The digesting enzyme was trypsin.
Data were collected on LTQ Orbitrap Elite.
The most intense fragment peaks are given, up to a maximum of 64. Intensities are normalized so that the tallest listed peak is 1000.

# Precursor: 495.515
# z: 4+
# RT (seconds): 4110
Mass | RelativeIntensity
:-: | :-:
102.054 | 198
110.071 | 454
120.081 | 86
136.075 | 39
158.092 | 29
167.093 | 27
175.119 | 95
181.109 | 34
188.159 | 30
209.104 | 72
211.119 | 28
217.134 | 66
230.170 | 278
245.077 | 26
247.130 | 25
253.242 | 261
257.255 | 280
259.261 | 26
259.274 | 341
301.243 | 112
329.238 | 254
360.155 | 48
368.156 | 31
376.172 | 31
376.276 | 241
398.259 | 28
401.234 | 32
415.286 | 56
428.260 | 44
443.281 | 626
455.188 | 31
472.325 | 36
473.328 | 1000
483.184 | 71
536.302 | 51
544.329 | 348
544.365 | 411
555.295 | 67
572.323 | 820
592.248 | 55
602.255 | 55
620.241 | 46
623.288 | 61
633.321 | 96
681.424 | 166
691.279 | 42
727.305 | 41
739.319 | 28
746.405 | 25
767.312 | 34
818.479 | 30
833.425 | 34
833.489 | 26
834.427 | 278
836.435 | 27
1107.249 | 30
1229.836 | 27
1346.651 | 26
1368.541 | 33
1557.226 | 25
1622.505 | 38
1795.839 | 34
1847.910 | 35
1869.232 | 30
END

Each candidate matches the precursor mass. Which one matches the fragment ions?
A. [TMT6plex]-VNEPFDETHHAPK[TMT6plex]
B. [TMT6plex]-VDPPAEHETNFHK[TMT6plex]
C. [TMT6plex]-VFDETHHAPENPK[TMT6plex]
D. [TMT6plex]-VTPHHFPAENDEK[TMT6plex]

A

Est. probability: 99%
Ions assigned: y1 = 376.28 | y2 = 473.33 | y3 = 544.37 | y4 = 681.42 | y5 = 818.48 | b1 = 329.24 | b2 = 443.28 | b3 = 572.32 | y5-NH3++ = 401.23 | b3-NH3 = 555.30 | a1 = 301.24 | a2 = 415.29 | a3 = 544.33 | int HA-CO = 181.11 | int HA = 209.10 | int DE = 245.08 | int PFD = 360.16 | int ETH = 368.16 | int THH = 376.17 | int DETH = 483.18 | int PFDETH = 727.31 | imm. E = 102.05 | imm. H = 110.07 | imm. F = 120.08 | cleaved tag = 230.17